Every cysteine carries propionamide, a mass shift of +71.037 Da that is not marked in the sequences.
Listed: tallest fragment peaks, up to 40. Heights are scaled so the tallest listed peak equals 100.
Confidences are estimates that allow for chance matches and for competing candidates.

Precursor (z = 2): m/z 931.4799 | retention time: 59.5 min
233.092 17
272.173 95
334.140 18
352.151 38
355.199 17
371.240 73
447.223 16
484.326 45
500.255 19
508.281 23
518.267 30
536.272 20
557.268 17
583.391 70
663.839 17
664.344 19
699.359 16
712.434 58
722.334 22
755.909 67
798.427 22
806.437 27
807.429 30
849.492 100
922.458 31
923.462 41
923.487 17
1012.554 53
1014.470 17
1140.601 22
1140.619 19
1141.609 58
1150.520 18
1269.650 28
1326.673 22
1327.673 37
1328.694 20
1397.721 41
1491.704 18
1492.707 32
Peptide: YSTLAGEQYHEVLVPR
ID confidence: 0.99
Molecular formula: C84H128N22O26
Calculated monoisotopic mass: 1860.9370 Da
Precursor mass error: +4.4 ppm
Intensity explained: 75%
Bonds covered: 13 of 15
Taxon: Homo sapiens
Observed mass: 1860.945 Da
Fragment ions: b2-H2O at 233.09; y2 at 272.17; b3-H2O at 334.14; b3 at 352.15; y3 at 371.24; b4-H2O at 447.22; y4 at 484.33; b5-H2O at 518.27; b5 at 536.27; y5 at 583.39; y11(2+) at 663.84; y11(2+) M+1 at 664.34; y12(2+) at 699.36; y6 at 712.43; b7 at 722.33; y13(2+) at 755.91; y14(2+) at 806.44; y7 at 849.49; prec-H2O(2+) at 922.46; y8 at 1012.55; y9 at 1140.62; b10 at 1150.52; y10 at 1269.65; y11 at 1326.67; y12 at 1397.72; b13 at 1491.70; b13 M+1 at 1492.71

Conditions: Sampled organism(s): Homo sapiens. Conditions of this sample: material: cerebral cortex; clinical group: chronic traumatic encephalopathy; extract: sarkosyl-insoluble fraction. Protein digestion was performed with trypsin. Mass spectrometer: timsTOF Pro.